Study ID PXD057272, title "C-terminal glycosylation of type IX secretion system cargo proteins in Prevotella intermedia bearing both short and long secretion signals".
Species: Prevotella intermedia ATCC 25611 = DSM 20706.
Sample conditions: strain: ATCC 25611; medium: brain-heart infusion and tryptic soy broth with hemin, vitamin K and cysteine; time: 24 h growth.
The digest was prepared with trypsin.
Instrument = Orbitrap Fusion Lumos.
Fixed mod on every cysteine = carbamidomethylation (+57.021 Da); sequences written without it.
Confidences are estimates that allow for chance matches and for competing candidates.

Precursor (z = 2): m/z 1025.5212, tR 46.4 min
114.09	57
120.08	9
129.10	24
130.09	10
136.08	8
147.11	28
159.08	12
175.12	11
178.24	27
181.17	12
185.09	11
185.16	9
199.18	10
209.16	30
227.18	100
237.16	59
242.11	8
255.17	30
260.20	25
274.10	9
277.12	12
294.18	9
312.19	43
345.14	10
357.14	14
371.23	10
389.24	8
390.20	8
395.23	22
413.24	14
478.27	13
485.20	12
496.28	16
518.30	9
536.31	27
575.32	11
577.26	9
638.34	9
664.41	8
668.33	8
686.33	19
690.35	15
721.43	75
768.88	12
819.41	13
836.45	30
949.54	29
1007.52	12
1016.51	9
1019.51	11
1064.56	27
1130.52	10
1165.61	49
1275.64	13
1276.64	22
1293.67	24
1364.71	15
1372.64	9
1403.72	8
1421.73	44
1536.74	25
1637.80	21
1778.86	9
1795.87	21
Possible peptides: {"[Acetyl]-VLGTTDGAQTDLDGKFELK": "85%"}
Calculated mass: 2049.0266 Da
Mass error: +0.6 ppm
Residues whose order the peaks leave open: V1-L2
Peak identities:
147.11: y1 +K
260.20: y2 +L
389.24: y3 +E
536.31: y4 +F
664.41: y5 +K
721.43: y6 +G
836.45: y7 +D
949.54: y8 +L
1064.56: y9 +D
1165.61: y10 +T
1293.67: y11 +Q
1364.71: y12 +A
1421.73: y13 +G
768.88: y14^2+ +D
1637.80: y15 +T
819.41: y15^2+
1795.87: y17 +GT
255.17: b2 +[Acetyl]-VL
312.19: b3 +G
413.24: b4 +T
686.33: b7 +TDG
129.10: y1-18
130.09: y1-17
371.23: y3-18
518.30: y4-18
1276.64: y11-17
638.34: y11-18^2+
1403.72: y13-18
1778.86: y17-17
237.16: b2-18
294.18: b3-18
395.23: b4-18
496.28: b5-18
668.33: b7-18
114.09: a1
227.18: a2
1016.51: prec-18^2+
159.08: int(GT)
274.10: int(TDG)
277.12: int(FE)
345.14: int(QTD)
390.20: int(FEL)
120.08: imm F